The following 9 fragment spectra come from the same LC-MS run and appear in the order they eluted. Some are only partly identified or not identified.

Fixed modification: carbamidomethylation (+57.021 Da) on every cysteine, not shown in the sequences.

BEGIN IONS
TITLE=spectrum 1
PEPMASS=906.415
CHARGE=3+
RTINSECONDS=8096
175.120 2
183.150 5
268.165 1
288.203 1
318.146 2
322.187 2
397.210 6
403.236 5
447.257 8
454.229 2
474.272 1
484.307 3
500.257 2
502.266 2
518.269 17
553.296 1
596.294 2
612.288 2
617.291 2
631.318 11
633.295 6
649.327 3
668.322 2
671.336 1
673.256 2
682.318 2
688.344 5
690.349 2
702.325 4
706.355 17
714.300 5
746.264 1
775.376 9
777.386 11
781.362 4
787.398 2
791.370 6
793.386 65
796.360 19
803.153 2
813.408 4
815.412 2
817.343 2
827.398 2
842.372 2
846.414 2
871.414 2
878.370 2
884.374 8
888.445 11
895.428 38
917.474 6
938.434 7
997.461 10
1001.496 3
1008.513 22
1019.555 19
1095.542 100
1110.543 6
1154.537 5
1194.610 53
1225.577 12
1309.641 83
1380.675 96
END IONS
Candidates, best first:
1. VYPAAPGGASTEAEEGAPQ[Deamidated]AAESGSGQAR, probability 40%
2. VYPAAPGGASTEAEEGAPQAAESGSGQAR at M+1, probability 15%
3. APTSREGAGAPWSGNASGEEERSEER, probability 15%
Peaks accounted for, assuming the first: 518.269 y5 | 791.370 y8 | 1154.537 b13-H2O | 502.266 b5 | 500.257 y5-H2O | 175.120 y1 | 474.272 a5

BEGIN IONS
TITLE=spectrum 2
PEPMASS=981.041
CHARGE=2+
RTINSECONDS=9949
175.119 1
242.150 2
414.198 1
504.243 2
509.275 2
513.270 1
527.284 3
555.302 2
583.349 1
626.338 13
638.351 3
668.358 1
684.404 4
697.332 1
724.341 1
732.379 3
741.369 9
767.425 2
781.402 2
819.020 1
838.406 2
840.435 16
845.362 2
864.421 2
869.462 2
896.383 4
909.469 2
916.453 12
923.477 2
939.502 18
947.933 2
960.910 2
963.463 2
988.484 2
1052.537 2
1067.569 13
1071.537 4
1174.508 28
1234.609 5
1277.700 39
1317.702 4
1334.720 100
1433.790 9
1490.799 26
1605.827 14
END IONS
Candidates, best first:
1. AVALDGVGPLQVVDASGHVR at M+1, probability 99%
Molecular formula: C85H142N26O27
Bond coverage: 12 of 19
Peaks accounted for: 1277.700 y12 | 1490.799 y15 | 939.502 y9 | 840.435 y8 | 1605.827 y16 | 1067.569 y10 | 626.338 y6 | 1433.790 y14 | 741.369 y7 | 1317.702 b14-NH3 | 527.284 b6 | 242.150 b3 | 509.275 b6-H2O | 555.302 y5 | 724.341 y7-NH3 | 175.119 y1

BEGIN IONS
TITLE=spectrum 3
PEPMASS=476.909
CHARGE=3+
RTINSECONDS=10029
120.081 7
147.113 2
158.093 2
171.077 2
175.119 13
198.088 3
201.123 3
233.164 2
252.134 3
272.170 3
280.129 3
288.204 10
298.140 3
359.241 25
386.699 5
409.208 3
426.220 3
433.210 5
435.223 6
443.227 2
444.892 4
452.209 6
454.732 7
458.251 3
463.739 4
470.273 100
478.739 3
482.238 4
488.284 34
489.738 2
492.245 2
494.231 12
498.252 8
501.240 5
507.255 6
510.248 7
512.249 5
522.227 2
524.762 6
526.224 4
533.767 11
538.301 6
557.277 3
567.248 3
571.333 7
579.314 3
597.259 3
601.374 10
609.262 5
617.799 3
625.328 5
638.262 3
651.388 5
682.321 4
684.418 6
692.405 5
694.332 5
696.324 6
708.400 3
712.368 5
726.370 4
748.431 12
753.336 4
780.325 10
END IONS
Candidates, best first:
1. QSVASSPFLEALR and an aluminium ion in place of three protons (+23.958 Da), position not fixed by the fragments, probability 90%
Peaks accounted for: 359.241 y3 | 175.119 y1 | 494.231 y4-H2O | 288.204 y2 | 120.081 Imm-F | 435.223 y7++ | 625.328 y5 | 386.699 y6++ | 512.249 y4 | 298.140 b3-NH3 | 198.088 b2-H2O | 426.220 y7-H2O++ | 478.739 y8++ | 158.093 y1-NH3

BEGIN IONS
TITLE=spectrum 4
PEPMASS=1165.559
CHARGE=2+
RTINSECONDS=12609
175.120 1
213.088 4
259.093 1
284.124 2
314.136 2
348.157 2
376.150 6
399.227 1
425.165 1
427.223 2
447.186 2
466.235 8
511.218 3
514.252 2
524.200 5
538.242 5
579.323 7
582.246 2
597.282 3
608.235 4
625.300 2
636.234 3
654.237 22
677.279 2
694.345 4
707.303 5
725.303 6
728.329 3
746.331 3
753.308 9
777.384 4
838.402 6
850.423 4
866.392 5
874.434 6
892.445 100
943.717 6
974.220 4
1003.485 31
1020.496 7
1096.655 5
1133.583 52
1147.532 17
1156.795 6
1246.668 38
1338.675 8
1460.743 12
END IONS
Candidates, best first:
1. EEAPDYYDVILQPTDISTMK at M+2, probability 90%
Molecular formula: C103H158N22O37S
Bond coverage: 9 of 19
Peaks accounted for: 892.445 y8 | 1133.583 y10 | 1246.668 y11 | 1003.485 y9-NH3 | 654.237 int(PDYYD) | 1460.743 y13 | 753.308 int(PDYYDV) | 466.235 y4 | 1020.496 y9 | 579.323 y5 | 376.150 int(PDY) | 874.434 y8-H2O | 524.200 b5-H2O | 694.345 y6 | 213.088 int(PD) | 777.384 y7-H2O | 447.186 int(APDY) | 284.124 int(APD) | 314.136 int(PTD) | 514.252 int(PTDIS) | 259.093 b2

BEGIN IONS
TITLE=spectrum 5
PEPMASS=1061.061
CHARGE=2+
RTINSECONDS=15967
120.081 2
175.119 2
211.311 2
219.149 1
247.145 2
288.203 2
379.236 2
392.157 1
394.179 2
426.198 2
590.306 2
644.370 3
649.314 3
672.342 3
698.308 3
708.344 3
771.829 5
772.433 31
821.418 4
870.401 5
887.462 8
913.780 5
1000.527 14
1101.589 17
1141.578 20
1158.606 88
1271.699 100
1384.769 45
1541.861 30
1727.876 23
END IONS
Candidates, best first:
1. FVM[Oxidation]N[Deamidated]GGLILGTLDGANIEIR at M+1, probability 90%
Molecular formula: C93H154N24O30S
Bond coverage: 12 of 19
Peaks accounted for: 1271.699 y12 | 1158.606 y11 | 1384.769 y13 | 772.433 y7 | 1141.578 y11-NH3 | 1101.589 y10 | 1000.527 y9 | 887.462 y8 | 644.370 y5 | 394.179 b3 | 288.203 y2 | 120.081 Imm-F | 247.145 b2 | 175.119 y1 | 219.149 a2

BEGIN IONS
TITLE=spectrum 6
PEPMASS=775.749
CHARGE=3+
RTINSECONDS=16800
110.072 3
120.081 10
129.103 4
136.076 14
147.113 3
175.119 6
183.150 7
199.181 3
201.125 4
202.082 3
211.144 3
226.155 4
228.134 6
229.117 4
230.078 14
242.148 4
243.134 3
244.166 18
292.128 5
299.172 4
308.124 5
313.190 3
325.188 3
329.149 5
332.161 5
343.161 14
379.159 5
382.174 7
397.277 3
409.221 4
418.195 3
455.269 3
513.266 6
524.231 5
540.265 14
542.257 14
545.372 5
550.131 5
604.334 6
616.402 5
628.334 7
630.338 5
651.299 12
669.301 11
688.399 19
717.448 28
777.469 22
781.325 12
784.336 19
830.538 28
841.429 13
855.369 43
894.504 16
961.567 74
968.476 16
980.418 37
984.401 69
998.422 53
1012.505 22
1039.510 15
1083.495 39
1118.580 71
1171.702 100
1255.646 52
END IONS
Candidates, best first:
1. NDIQAVVLDVHGELMPSFLPK at M+3, probability 90%
Molecular formula: C105H168N26O31S
Bond coverage: 7 of 20
Peaks accounted for: 1255.646 y11 | 688.399 y6 | 244.166 y2 | 230.078 b2 | 542.257 b5 | 343.161 b3 | 120.081 Imm-F | 628.334 y11++ | 332.161 int(PSF) | 129.103 y1-H2O | 299.172 int(QAV) | 226.155 y2-H2O | 202.082 a2 | 147.113 y1 | 313.190 int(IQA) | 110.072 Imm-H

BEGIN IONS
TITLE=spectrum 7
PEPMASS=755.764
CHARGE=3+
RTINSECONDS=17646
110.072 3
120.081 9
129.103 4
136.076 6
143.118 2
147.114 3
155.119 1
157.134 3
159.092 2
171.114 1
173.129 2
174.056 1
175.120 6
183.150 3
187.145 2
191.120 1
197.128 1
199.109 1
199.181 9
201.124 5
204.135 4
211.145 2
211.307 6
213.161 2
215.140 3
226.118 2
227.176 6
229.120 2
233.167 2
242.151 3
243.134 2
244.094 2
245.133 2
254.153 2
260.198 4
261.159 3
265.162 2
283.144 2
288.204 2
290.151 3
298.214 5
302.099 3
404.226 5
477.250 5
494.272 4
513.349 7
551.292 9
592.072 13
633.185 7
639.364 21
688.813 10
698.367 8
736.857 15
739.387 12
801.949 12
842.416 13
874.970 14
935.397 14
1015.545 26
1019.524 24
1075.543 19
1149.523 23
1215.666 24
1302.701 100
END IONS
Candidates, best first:
1. IIAAFFSLVSTVSRPSGVVEGK at M+1, probability 90%
Molecular formula: C104H170N26O30
Bond coverage: 8 of 21
Peaks accounted for: 1302.701 y13 | 1015.545 y10 | 1215.666 y12 | 874.970 y17++ | 120.081 Imm-F | 199.181 a2 | 227.176 b2 | 298.214 b3 | 204.135 y2 | 129.103 y1-H2O | 290.151 int(AAF) | 147.114 y1

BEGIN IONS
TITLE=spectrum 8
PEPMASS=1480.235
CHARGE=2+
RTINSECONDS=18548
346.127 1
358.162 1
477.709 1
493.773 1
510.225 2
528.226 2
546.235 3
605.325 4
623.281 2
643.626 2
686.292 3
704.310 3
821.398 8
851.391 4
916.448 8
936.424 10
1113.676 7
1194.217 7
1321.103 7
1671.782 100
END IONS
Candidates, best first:
1. TSEEVLTGVSGLIPFTNYLDSEGGSISGK at M+2, probability 60%
Peaks accounted for: 1671.782 y16 | 936.424 y10 | 821.398 y9 | 605.325 y7 | 546.235 b5 | 528.226 b5-H2O | 623.281 int(PFTNY) | 346.127 int(SEE) | 358.162 int(EEV)

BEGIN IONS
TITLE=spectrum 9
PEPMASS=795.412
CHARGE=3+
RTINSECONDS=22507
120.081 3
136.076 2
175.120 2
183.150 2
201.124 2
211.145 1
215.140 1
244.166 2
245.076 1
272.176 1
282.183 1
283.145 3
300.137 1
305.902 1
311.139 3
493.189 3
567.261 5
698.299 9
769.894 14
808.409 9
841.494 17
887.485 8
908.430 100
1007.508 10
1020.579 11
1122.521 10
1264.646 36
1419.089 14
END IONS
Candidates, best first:
1. ELVHLESLVDEIVPLMSSW[Dioxidation]R, probability 35%
Peaks accounted for: 908.430 y7 | 1264.646 b11 | 1020.579 b9 | 1007.508 y8 | 808.409 b7 | 698.299 y5 | 567.261 y4 | 201.124 int(SL) | 183.150 int(PL-CO) | 175.120 y1 | 211.145 int(PL) | 245.076 int(DE) | 215.140 a2

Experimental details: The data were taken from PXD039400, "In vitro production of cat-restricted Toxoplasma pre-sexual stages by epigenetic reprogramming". The study covers Homo sapiens and Toxoplasma gondii RH. Sample conditions: strain: RH AP2XII-1 mAID / AP2XI-2 mAID; material: infected human foreskin fibroblast cells; genotype: AP2XII-1 and AP2XI-2 conditional double knockdown (auxin-inducible degron); treatment: indole-3-acetic acid (AP2 depletion); time: 48 h; medium: DMEM with 10% fetal bovine serum. Digestion was done with trypsin. Run on Q Exactive HF.